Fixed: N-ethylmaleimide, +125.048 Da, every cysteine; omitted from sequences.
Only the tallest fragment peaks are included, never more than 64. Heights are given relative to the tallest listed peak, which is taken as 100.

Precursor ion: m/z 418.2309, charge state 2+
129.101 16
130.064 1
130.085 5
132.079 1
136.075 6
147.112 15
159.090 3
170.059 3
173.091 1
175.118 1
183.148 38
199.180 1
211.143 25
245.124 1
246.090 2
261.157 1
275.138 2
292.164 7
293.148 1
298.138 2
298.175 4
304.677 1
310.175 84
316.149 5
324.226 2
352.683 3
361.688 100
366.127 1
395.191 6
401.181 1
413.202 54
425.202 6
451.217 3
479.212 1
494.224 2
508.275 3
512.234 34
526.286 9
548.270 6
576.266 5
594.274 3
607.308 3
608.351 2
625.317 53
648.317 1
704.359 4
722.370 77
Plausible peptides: {"LPLSDYK": "uncertain", "IPLSDYK": "uncertain"}
Neutral mass: 834.447 Da
Fragment assignments (best match):
129.101 16 = y1-H2O
130.064 1 = unassigned
130.085 5 = y1-NH3
132.079 1 = unassigned
136.075 6 = immonium Y
147.112 15 = y1
159.090 3 = unassigned
170.059 3 = unassigned
173.091 1 = unassigned
175.118 1 = unassigned
183.148 38 = a2
199.180 1 = unassigned
211.143 25 = b2
245.124 1 = unassigned
246.090 2 = unassigned
261.157 1 = unassigned
275.138 2 = unassigned
292.164 7 = y2-H2O
293.148 1 = y2-NH3
298.138 2 = int. LSD-H2O
298.175 4 = int. PLS
304.677 1 = unassigned
310.175 84 = y2
316.149 5 = int. LSD
324.226 2 = b3
352.683 3 = y6-H2O++
361.688 100 = y6++
366.127 1 = int. SDY
395.191 6 = unassigned
401.181 1 = unassigned
413.202 54 = int. PLSD
425.202 6 = y3
451.217 3 = unassigned
479.212 1 = int. LSDY
494.224 2 = y4-H2O
508.275 3 = b5-H2O
512.234 34 = y4
526.286 9 = b5
548.270 6 = unassigned
576.266 5 = int. PLSDY
594.274 3 = unassigned
607.308 3 = y5-H2O
608.351 2 = unassigned
625.317 53 = y5
648.317 1 = unassigned
704.359 4 = y6-H2O
722.370 77 = y6

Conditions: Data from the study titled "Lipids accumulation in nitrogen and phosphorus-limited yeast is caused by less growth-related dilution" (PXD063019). The study's record names Yarrowia lipolytica and Rhodotorula toruloides. Protein digestion was performed with trypsin. These are HCD spectra.